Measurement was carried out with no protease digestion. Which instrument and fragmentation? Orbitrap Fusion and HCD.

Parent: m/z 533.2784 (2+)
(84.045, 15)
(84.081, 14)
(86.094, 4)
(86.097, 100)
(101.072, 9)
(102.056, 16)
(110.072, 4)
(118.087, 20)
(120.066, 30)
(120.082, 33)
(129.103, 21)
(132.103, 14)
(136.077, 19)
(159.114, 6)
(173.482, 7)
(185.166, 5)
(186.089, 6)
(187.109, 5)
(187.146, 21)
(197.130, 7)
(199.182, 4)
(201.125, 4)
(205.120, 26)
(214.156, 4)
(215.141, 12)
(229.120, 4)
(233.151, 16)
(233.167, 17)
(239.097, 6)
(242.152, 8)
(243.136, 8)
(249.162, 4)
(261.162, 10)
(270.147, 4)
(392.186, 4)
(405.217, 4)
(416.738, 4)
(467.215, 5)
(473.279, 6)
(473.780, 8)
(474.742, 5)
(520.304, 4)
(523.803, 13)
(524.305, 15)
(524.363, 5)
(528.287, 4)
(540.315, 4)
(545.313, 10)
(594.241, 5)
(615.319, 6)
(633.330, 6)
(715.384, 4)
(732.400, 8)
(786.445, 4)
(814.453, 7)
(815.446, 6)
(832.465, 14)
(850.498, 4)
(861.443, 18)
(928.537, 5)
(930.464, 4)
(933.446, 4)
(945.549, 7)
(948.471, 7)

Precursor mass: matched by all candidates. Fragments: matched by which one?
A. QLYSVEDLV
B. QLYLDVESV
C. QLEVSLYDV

Option: B; peptide: QLYLDVESV.

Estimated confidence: almost certain
Explained peaks: 84.05 immonium E-H2O; 86.10 immonium L/I; 101.07 a1; 102.06 immonium E; 118.09 y1; 136.08 immonium Y; 187.11 y2-H2O; 205.12 y2; 214.16 a2; 242.15 b2; 392.19 internal YLD; 405.22 b3; 615.32 b5-H2O; 633.33 b5; 732.40 b6; 861.44 b7; 930.46 b8-H2O; 948.47 b8
Another precursor seems to contribute: FLANVSTVLT (2+, m/z 532.80): 120.07 y1; 233.15 y2; 261.16 b2; 520.30 y5; 545.31 b5; 832.47 b8; 945.55 b9